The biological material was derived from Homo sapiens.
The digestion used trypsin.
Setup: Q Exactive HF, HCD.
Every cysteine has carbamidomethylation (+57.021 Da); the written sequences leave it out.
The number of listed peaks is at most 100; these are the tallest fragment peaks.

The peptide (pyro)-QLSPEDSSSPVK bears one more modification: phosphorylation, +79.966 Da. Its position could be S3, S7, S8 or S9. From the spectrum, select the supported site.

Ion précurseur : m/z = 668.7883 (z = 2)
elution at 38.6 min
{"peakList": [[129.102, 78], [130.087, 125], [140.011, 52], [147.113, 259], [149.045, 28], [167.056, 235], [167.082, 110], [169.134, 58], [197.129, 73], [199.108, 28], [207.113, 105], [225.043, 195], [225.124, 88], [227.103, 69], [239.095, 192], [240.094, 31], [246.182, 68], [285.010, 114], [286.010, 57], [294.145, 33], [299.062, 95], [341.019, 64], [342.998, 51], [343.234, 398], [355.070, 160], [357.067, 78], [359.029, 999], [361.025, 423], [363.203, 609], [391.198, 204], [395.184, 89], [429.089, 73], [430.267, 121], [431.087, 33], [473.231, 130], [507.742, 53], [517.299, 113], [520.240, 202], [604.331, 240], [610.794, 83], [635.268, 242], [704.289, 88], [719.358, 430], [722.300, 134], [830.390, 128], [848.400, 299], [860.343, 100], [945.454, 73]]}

S3 is the modified position, so the peptide reads (pyro)-QLS(ph)PEDSSSPVK. Putting the modification on S3 matches y6 at 604.331, y7 at 719.358 and y8 at 848.400; putting it on S7 does not. When tested against y6 at 604.331, y7 at 719.358 and y8 at 848.400, the placement at S3 holds and the placement at S8 does not. Take y6 at 604.331, y7 at 719.358 and y8 at 848.400: this evidence fits S3 and not S9.

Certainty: high
Fragment matches: 719.358 y7; 343.234 y3; 848.400 y8; 147.113 y1; 635.268 b6-98; 604.331 y6; 391.198 b4-98; 520.240 b5-98; 722.300 b7-98; 473.231 y9^2+; 830.390 y8-18; 130.087 y1-17; 430.267 y4; 517.299 y5; 207.113 b2-18; 225.124 b2; 129.102 y1-18; 945.454 y9; 197.129 a2; 227.103 PE internal; 246.182 y2; 507.742 y10-98^2+; 294.145 b3-98; 199.108 PE-28 internal